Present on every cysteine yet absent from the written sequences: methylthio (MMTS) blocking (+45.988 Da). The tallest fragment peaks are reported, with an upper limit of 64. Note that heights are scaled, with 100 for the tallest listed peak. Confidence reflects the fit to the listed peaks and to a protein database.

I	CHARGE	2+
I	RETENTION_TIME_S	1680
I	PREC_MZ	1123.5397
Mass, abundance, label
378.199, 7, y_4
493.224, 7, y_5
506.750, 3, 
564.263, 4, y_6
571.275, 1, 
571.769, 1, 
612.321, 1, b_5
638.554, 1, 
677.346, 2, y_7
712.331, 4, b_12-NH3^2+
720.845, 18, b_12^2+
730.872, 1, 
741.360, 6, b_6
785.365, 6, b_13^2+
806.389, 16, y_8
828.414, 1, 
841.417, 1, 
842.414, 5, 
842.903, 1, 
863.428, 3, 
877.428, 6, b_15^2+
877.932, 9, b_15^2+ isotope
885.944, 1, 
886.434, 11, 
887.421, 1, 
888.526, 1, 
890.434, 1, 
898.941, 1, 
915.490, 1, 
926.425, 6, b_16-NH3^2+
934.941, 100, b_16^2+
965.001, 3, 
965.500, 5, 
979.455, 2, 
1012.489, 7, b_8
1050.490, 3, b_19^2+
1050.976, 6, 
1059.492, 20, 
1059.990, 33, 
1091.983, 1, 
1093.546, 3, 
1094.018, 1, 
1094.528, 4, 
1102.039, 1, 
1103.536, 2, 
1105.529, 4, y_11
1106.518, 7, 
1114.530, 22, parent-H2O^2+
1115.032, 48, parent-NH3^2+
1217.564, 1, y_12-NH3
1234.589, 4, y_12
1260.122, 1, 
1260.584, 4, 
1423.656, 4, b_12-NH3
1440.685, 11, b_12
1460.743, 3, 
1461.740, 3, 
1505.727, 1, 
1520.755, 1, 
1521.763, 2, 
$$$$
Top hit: RQAQQERDELADEIAN(deam)SSGK
ID confidence: 99%
Next best: -
Modified residues: deamidation on N16 | Calculated monoisotopic mass: 2245.0571 Da | Matched intensity: 68% | Source protein: Myosin-9 (Myh9, Q8VDD5) | Observed mass: 2245.065 Da | Residues whose order the peaks leave open: R1-Q5, R7-D8, L10-D12, S17-G19

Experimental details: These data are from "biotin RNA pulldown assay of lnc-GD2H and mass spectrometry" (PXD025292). Organism: Mus musculus. Biotinylated lnc-GD2H RNA pulldown from C2C12 protein extract with streptavidin magnetic beads; SDS-PAGE, Coomassie-stained differential band excised, in-gel digestion; LC-MS/MS on Q Exactive; UniProt search. Recorded for this sample: strain: C2C12; material: myoblast cell protein extract; treatment: biotinylated lnc-GD2H RNA pulldown; extract: streptavidin RNA pulldown, excised gel band. The proteins had been digested by trypsin. For these measurements the instrument was Q Exactive.